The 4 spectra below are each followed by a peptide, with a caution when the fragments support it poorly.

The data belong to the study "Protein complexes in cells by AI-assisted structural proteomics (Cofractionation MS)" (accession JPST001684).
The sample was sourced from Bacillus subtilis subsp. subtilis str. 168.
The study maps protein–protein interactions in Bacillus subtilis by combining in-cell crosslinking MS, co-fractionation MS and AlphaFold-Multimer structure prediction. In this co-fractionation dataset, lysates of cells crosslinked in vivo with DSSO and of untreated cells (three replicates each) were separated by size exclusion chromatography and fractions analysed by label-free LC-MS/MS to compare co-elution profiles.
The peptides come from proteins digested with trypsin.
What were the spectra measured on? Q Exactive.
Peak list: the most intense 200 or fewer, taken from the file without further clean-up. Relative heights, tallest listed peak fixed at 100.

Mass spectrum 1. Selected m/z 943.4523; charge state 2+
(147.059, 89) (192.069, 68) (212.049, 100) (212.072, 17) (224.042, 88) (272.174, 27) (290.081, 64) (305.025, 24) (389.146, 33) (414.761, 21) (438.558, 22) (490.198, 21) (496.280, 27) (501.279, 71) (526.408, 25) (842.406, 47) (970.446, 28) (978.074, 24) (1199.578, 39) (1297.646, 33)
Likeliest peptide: SLC[+71.0371]DVVLDQPEN[+0.9840]ASAPR
Assignment confidence: probable, 90%
Runners-up: n/a
Matched peaks: 272.174: y2, 501.279: y5, 842.406: y8, 1297.646: y12, 490.198: b4

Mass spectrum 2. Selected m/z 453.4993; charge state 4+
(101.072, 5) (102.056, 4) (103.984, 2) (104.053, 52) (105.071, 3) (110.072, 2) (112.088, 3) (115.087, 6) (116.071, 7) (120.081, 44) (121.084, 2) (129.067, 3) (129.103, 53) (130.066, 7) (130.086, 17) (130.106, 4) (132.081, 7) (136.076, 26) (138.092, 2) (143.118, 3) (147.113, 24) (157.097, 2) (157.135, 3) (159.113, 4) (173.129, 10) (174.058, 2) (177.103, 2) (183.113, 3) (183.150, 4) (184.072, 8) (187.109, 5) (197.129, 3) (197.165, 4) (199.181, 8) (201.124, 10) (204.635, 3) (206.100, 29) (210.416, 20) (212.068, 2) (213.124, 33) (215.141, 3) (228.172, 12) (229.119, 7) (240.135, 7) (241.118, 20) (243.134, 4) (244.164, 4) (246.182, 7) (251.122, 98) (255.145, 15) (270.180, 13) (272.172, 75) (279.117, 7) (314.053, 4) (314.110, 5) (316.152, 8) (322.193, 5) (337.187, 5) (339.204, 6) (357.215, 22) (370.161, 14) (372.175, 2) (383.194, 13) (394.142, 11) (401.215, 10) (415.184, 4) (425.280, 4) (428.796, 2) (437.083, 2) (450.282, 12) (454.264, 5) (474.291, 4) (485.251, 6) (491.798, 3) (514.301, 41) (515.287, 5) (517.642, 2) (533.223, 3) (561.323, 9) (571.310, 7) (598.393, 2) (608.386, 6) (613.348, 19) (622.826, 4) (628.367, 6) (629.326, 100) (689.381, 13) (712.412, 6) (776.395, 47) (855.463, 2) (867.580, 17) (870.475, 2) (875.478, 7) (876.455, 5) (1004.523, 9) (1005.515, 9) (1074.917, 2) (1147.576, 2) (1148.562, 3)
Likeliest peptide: VKEPLPE(me)EYVYFRK
Assignment confidence: probable, 85%
Runners-up: n/a
Matched peaks: 147.113: y1, 450.282: y3, 613.348: y4, 712.412: y5, 875.478: y6, 1004.523: y7, 1147.576: y8, 383.194: y8 3+, 622.826: y9 2+, 571.310: y13 3+, 228.172: b2, 357.215: b3, 129.103: y1-H2O, 130.086: y1-NH3, 339.204: b3-H2O, 102.056: immonium E, 112.088: immonium R-NH3, 120.081: immonium F, 136.076: immonium Y, 121.084: immonium F iso1, 130.106: y1-H2O iso1

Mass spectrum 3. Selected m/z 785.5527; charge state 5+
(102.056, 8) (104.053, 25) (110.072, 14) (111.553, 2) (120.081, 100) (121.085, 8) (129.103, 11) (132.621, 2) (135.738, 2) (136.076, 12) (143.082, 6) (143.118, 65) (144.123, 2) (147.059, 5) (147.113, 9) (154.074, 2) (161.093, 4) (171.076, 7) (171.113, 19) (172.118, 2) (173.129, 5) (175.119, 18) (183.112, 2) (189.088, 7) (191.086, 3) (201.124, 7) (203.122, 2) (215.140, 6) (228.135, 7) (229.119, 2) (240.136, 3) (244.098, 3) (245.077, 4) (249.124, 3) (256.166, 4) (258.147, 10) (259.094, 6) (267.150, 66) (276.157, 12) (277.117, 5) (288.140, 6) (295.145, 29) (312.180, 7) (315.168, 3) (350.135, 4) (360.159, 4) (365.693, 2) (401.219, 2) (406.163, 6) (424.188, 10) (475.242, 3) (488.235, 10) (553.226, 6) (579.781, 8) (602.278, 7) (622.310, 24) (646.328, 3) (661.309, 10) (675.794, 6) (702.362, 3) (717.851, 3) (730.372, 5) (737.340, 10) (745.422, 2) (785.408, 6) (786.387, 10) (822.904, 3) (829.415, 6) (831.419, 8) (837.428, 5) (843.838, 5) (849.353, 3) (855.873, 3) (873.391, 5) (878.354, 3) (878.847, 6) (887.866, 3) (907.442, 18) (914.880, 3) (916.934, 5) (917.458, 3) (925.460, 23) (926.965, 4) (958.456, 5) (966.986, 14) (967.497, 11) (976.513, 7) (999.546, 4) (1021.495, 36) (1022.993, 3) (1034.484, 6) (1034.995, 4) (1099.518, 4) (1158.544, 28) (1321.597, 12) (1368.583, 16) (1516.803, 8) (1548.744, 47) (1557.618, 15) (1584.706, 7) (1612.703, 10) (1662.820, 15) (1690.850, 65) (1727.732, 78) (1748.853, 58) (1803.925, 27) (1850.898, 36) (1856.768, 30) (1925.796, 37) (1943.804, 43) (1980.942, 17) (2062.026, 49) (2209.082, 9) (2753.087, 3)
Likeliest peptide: GLSTADVSPNGIMSPFDESMTSLNLYHNGIDFYHR plus a calcium ion in place of two protons (+37.947 Da), site not determined
Assignment confidence: probable, 90%
Runners-up: n/a
Matched peaks: 175.119: y1, 312.180: y2, 475.242: y3, 622.310: y4, 737.340: y5, 907.442: y7, 1021.495: y8, 1158.544: y9, 579.781: y9 2+, 1321.597: y10, 661.309: y10 2+, 717.851: y11 2+, 1548.744: y12, 831.419: y13 2+, 1748.853: y14, 925.460: y15 2+, 1980.942: y16, 1034.484: y17 2+, 171.113: b2, 258.147: b3, 1368.583: b14, 1612.703: b16, 1727.732: b17, 1856.768: b18, 1943.804: b19, 822.904: y13-NH3 2+, 916.934: y15-NH3 2+, 240.136: b3-H2O, 1925.796: b19-H2O, 143.118: a2, 1584.706: a16, 161.093: ST-CO internal, 171.076: ST-H2O internal, 173.129: LS-CO internal, 183.112: LS-H2O internal, 189.088: ST internal, 201.124: LS internal, 228.135: LN internal, 229.119: ID internal, 245.077: DE internal, 315.168: SLN internal, 360.159: PFD internal, 102.056: immonium E, 104.053: immonium M, 110.072: immonium H, 120.081: immonium F, 136.076: immonium Y, 121.085: immonium F iso1, 144.123: a2 iso1, 172.118: b2 iso1

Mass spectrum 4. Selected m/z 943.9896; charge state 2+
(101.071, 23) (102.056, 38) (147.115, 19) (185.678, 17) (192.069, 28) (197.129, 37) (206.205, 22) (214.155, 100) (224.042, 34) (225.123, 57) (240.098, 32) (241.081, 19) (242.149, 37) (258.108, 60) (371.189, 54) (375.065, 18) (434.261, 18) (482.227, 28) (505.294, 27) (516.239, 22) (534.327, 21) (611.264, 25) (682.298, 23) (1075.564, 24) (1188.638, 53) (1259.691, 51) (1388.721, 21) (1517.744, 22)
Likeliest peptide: QLEQEALE(me)QVEAASSLK
Assignment confidence: possible, 45%
Runners-up: QLEQEALEQVE(me)AASSLK (possible, 45%)
Localization is not certain.
Matched peaks, taking the likeliest candidate: 147.115: y1, 434.261: y4, 505.294: y5, 1075.564: y10, 1188.638: y11, 1259.691: y12, 1388.721: y13, 242.149: b2, 371.189: b3, 225.123: b2-NH3, 482.227: b4-NH3, 611.264: b5-NH3, 682.298: b6-NH3, 101.071: a1, 214.155: a2, 240.098: EQ-H2O internal, 258.108: EQ internal, 102.056: immonium E